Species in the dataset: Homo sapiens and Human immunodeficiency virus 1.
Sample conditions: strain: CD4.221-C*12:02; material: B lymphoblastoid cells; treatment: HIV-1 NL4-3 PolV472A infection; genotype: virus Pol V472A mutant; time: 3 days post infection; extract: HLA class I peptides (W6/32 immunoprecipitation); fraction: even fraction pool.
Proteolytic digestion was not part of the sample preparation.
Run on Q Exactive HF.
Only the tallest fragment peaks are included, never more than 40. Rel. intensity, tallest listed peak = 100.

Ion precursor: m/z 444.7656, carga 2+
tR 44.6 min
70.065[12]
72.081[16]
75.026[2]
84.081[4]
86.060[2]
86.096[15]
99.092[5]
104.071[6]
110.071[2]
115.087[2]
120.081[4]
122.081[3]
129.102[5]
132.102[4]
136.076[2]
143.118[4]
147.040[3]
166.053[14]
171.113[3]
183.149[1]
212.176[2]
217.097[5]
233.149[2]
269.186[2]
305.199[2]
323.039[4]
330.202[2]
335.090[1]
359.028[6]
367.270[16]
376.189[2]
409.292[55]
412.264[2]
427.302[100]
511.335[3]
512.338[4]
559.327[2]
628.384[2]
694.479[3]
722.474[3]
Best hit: VAKM(+15.99)LPTL (confidence 0.98)
Modified residues: oxidation on M4
Molecular formula: C40H73N9O11S
Calculated mass: 887.5150 Da
Precursor error: +1.8 ppm
Cleavages seen: 4 of 7
Protein: General transcription factor 3C polypeptide 5 (GTF3C5, Q9Y5Q8)
Position in protein: 36-43
Protein's organism: Homo sapiens
Residues whose order the peaks leave open: V1-A2, K3-L5
Assignments:
mz,ion
70.065,imm(P)
72.081,imm(V)
84.081,imm(K-NH3)
86.096,imm(L/I)
132.102,y1
143.118,a2
171.113,b2
233.149,y2
330.202,y3
559.327,b5